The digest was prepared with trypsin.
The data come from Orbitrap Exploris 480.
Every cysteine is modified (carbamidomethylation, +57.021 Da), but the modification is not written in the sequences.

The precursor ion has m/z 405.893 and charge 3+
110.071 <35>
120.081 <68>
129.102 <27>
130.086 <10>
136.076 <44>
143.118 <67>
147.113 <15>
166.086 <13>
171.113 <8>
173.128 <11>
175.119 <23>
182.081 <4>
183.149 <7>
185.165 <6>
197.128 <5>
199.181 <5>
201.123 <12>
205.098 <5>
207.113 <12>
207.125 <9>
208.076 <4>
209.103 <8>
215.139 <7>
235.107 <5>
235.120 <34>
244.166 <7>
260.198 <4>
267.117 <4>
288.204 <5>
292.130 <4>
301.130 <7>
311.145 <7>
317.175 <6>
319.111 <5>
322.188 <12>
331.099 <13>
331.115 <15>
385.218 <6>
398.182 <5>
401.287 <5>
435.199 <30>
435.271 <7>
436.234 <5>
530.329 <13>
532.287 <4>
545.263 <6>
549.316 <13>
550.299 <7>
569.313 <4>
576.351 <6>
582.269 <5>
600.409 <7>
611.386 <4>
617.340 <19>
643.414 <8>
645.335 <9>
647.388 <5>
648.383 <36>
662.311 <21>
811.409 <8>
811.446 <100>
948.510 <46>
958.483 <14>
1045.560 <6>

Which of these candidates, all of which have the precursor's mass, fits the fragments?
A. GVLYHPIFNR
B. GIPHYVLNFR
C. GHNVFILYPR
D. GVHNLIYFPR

Answer B: GIPHYVLNFR. The counts of b and y ions that match are 3 for A, 9 for B, 1 for C and 1 for D.

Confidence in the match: secure, 99%
What each peak is:
mz,ion
175.119,y1
322.188,y2
436.234,y3
549.316,y4
648.383,y5
811.446,y6
948.510,y7
1045.560,y8
171.113,b2
532.287,y4-NH3
143.118,a2
207.125,internal PH-CO
235.120,internal PH
301.130,internal HY
398.182,internal PHY
110.071,imm H
120.081,imm F
136.076,imm Y